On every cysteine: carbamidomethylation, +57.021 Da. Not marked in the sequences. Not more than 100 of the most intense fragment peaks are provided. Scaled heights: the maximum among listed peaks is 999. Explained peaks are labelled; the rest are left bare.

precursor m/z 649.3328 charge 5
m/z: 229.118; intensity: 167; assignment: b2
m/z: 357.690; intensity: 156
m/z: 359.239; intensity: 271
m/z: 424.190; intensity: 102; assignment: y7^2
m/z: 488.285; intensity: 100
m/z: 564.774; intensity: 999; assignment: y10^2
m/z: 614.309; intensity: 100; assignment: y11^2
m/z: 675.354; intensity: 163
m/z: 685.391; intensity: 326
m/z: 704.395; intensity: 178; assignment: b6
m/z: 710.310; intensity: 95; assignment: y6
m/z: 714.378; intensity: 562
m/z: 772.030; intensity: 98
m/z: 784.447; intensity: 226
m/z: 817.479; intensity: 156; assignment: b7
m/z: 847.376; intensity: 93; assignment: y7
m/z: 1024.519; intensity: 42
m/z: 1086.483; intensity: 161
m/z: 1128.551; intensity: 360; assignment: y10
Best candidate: DLKLFSILDDDQRDDLLVPAIHDEAGYR
Certainty: probable
Elemental formula: C143H224N38O48; Precursor error: +0.6 ppm; Bonds covered: 7 of 27; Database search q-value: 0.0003; Source protein: Type IV piliation protein (ycgB, Q88QU1); Organism: Pseudomonas putida

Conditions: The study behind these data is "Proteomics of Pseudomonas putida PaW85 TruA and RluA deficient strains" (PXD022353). Organism of origin: Pseudomonas putida KT2440. Conditions of this sample: strain: PaW85 (KT2440 isogenic); material: whole cells; genotype: truA deletion; medium: M9 glucose + casamino acids; time: mid-log phase. Proteins were cut into peptides with trypsin. Recorded on LTQ Orbitrap XL.